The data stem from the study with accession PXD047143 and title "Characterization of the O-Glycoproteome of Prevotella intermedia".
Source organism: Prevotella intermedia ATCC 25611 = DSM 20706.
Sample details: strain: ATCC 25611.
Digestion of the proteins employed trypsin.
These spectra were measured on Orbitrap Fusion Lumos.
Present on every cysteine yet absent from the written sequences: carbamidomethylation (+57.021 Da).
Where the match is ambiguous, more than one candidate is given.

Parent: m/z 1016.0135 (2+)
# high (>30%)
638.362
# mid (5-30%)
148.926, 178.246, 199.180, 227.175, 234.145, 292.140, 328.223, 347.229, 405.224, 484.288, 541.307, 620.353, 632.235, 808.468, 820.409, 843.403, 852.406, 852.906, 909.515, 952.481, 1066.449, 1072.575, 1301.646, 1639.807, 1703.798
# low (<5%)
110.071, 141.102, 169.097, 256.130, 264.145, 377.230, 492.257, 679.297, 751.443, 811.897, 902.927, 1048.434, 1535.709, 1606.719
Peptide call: ILTPASM[Oxidation]NDYTGIPGHLSK, confident
Mass error: -0.9 ppm
Bonds covered: 13 of 18
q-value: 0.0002
Observed mass: 2030.012 Da
Stretches of unproven order: P4-A5, S6-M7, N8-D9, S18-K19
Assignments:
immonium H: 110.071
int. PA-28: 141.102
int. PA: 169.097
a2: 199.180
b2: 227.175
y2: 234.145
int. PAS: 256.130
int. PGH: 292.140
b3: 328.223
y3: 347.229
int. IPGH: 405.224
y4: 484.288
int. PGHLS: 492.257
y5: 541.307
y6-18: 620.353
int. PASM[Oxidation]ND: 632.235
y6: 638.362
y7: 751.443
y8: 808.468
y16-64^2: 820.409
y16-18^2: 843.403
y16^2: 852.406
y16^2 13C: 852.906
y17^2: 902.927
y9: 909.515
y10: 1072.575
y12: 1301.646
y14: 1535.709
y16-64: 1639.807
y16: 1703.798